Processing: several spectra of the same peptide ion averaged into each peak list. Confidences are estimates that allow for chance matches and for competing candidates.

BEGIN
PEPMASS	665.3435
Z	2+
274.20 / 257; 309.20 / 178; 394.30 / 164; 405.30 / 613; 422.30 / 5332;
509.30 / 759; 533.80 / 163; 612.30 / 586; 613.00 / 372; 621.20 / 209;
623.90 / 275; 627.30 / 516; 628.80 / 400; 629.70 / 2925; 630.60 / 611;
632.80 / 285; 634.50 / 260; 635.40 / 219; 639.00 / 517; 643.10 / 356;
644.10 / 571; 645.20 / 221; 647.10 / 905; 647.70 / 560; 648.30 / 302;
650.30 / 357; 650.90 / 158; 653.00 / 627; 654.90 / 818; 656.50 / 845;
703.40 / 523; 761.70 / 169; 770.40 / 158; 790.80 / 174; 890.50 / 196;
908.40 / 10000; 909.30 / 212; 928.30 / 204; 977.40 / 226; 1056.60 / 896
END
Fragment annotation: 274.20 [y3 +PSA] | 627.30 [y6 +PQQ] | 908.40 [y9 +PPS] | 309.20 [b3 +NPP] | 422.30 [b4 +I] | 703.40 [b7 +PPS] | 1056.60 [b10 +PQQ] | 890.50 [y9-18] | 405.30 [b4-17] | 394.30 [a4] | 656.50 [prec-18^2+] | 909.30 [y9 13C]
Likeliest peptide: NPPIPPSPQQPSA
Estimated probability: 90%
Competing matches: none found
Mods: none | Theoretical neutral mass: 1328.6725 Da | Explained intensity: 60% | From protein: Mitochondrial inner membrane m-AAA protease component yta12 (yta12, Q9HGM3) | Location: 761-773 | Species: Schizosaccharomyces pombe

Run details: Material from Schizosaccharomyces pombe was analysed. Which fragmentation method? CID. Fragments were measured at unit resolution, so match them within 0.5 m/z.